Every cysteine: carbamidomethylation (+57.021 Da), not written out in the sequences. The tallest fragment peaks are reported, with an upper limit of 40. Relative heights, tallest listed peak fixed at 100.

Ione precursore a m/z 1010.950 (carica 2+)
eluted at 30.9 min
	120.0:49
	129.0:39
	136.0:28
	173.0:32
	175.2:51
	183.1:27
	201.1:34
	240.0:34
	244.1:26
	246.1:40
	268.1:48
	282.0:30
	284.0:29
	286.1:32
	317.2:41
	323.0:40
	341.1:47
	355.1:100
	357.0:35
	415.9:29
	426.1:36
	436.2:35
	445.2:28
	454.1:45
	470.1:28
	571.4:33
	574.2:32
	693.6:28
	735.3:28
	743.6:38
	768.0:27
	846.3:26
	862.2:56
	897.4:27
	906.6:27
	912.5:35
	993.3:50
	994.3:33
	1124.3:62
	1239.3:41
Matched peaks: 120.0 [imm F] | 136.0 [imm Y] | 173.0 [b2] | 175.2 [y1] | 246.1 [y2] | 268.1 [b3-H2O] | 286.1 [b3] | 317.2 [y3] | 355.1 [b4-H2O] | 445.2 [y4] | 574.2 [y5] | 862.2 [y7] | 897.4 [b8] | 993.3 [y8] | 994.3 [y8 isotope] | 1124.3 [y9] | 1239.3 [y10]
Likeliest peptide: ATLSVFYDMMQCEQAAR, almost certain
Chemical formula: C85H133N23O28S3 | Monoisotopic mass: 2019.8853 Da | Matched intensity: 50% | Backbone bonds with an ion: 11 of 16 | Protein: Sponge, isoform E (spg, Q9VAS8) | Protein positions: 1100-1116 | Species: Drosophila melanogaster | Measured neutral mass: 2019.885 Da

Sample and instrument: The study's record names Drosophila melanogaster and Homo sapiens. Proteolytic enzyme: trypsin. Acquisition was done on Orbitrap Fusion. Fragment tolerance: 0.5 m/z.